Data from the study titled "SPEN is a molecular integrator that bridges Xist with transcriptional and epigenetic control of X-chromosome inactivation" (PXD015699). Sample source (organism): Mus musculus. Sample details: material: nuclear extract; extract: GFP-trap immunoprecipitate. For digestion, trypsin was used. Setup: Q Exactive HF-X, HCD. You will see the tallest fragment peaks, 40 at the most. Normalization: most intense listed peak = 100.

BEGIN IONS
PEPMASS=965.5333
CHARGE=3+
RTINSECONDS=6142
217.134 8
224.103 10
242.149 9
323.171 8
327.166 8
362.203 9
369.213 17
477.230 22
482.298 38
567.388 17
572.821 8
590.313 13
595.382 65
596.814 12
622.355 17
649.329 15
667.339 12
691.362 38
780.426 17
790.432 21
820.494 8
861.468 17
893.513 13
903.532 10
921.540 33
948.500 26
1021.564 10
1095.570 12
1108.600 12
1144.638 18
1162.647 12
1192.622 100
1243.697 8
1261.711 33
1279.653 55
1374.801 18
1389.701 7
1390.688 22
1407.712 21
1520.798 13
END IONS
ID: LPSALLPQTPGSVLLQSPFSAVTLDQSK
ID confidence: 0.99
Modifications: none; Matched intensity: 84%; Cleavages seen: 19 of 27; Species: Mus musculus; Precursor neutral mass: 2893.578 Da
Peaks accounted for:
- 362.20: y3
- 477.23: y4
- 590.31: y5
- 691.36: y6
- 790.43: y7
- 861.47: y8
- 948.50: y9
- 1095.57: y10
- 1192.62: y11
- 596.81: y11^2+
- 1279.65: y12
- 1407.71: y13
- 1520.80: y14
- 369.21: b4
- 482.30: b5
- 595.38: b6
- 820.49: b8
- 921.54: b9
- 1162.65: b12
- 1261.71: b13
- 1374.80: b14
- 1389.70: y13-H2O
- 1390.69: y13-NH3
- 903.53: b9-H2O
- 1144.64: b12-H2O
- 1243.70: b13-H2O
- 567.39: a6
- 242.15: int LQ
- 327.17: int PQT